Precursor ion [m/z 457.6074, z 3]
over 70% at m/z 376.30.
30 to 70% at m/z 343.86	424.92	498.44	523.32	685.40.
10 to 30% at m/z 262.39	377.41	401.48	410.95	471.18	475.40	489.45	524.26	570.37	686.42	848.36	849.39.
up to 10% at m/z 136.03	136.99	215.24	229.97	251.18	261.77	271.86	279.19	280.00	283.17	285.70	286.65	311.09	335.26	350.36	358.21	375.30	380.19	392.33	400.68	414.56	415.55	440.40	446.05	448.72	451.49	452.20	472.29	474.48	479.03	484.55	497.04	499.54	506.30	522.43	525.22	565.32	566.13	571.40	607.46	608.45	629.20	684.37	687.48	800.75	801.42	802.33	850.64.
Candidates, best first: {"(tmt)-QLVDYFK(tmt)": "very strong, 99%"}
Elemental formula: C60[13C]8H105N11[15N]2O16 | Calculated mass: 1369.8011 Da | Mass error: -0.6 ppm | Intensity explained: 78% | Cleavages seen: 5 of 6 | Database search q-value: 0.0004 | Protein match: FERM, ARHGEF and pleckstrin domain-containing protein 2 (FARP2, O94887) | Residues: 350-356 | Taxon: Homo sapiens
Matched peaks: y1 = 376.30, y2 = 523.32, y2^2 = 262.39, y3 = 686.42, y4 = 801.42, y4^2 = 401.48, b2 = 471.18, b3 = 570.37, b3^2 = 285.70, b4 = 685.40, b5 = 848.36, b5^2 = 424.92, b6^2 = 498.44, b6-H2O^2 = 489.45, imm. Y = 136.03, y1 M+1 = 377.41, b2 M+1 = 472.29, y2 M+1 = 524.26, b3 M+1 = 571.40, y3 M+1 = 687.48, y4 M+1 = 802.33, b5 M+1 = 849.39

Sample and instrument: This sample is of Homo sapiens origin. The sample: material: cells (streptavidin-enriched proximity-labeled proteins); genotype: doxycycline-inducible AT1R-APEX overexpression; extract: biotin-streptavidin enrichment; method: TMT multiplexed labeling, Orbitrap. Proteolysis was carried out with trypsin. The method of fragmentation was CID. Fragment masses are of low resolution, good to about 0.5 m/z.